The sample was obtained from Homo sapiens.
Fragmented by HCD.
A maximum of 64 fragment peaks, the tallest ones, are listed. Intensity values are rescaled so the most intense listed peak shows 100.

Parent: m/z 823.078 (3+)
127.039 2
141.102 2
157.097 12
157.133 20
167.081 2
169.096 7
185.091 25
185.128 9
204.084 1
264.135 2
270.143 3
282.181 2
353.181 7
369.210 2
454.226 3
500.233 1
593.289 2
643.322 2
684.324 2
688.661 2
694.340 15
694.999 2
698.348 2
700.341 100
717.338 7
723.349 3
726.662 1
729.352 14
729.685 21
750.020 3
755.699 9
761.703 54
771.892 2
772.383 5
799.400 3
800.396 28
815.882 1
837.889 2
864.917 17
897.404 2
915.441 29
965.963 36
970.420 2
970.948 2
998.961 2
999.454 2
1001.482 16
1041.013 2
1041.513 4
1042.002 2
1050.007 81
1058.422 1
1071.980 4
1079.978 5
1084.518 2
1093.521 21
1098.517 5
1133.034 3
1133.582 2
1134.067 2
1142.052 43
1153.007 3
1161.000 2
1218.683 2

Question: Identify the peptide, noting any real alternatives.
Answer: ALPSPATTEGGSLTPVRDSPC[Carbamidomethyl]TPR
Confidence in the match: 99%

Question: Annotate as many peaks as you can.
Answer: 717.338 (y6), 643.322 (y11(2+)), 771.892 (y14(2+)), 800.396 (y15(2+)), 864.917 (y16(2+)), 915.441 (y17(2+)), 965.963 (y18(2+)), 1001.482 (y19(2+)), 1050.007 (y20(2+)), 1093.521 (y21(2+)), 729.352 (y21(3+)), 1142.052 (y22(2+)), 761.703 (y22(3+)), 799.400 (y23(3+)), 185.128 (b2), 282.181 (b3), 369.210 (b4), 1041.013 (y20-H2O(2+)), 1084.518 (y21-H2O(2+)), 1133.034 (y22-H2O(2+)), 157.133 (a2), 141.102 (int PA-CO), 157.097 (int PS-CO), 167.081 (int PS-H2O), 169.096 (int PA), 185.091 (int PS), 270.143 (int PAT), 353.181 (int PSPA), 454.226 (int PSPAT), 500.233 (int PATTE), 729.685 (y21(3+) 13C), 1041.513 (y20-H2O(2+) 13C)